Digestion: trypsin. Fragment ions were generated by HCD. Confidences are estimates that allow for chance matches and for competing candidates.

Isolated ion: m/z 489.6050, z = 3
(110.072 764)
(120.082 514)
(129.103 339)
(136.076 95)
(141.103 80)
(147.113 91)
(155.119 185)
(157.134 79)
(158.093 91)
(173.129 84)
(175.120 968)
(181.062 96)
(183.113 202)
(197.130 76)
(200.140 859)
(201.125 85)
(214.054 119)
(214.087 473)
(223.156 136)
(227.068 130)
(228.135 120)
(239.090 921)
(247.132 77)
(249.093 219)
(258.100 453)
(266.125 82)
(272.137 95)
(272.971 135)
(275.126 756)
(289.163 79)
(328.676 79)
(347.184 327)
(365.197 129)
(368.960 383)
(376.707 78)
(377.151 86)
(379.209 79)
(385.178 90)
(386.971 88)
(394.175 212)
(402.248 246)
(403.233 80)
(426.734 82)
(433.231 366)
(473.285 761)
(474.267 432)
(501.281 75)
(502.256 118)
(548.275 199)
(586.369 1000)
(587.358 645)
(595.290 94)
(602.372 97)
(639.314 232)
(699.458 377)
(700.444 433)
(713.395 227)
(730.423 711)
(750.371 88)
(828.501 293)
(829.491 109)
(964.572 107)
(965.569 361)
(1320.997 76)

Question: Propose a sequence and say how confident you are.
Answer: NIHHHQ(deam)ILAINR
Assignment confidence: 98%

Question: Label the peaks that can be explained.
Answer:
- y5, 586.369
- y1, 175.120
- a2, 200.140
- immonium H, 110.072
- y4, 473.285
- y6, 699.458
- y8, 965.569
- b3-18, 347.184
- y7, 828.501
- y3, 402.248
- b5, 639.314
- b3, 365.197
- b2, 228.135
- b4, 502.256
- y2-17, 272.137
- y1-17, 158.093
- y2, 289.163

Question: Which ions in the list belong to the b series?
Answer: b2, b3, b4 and b5.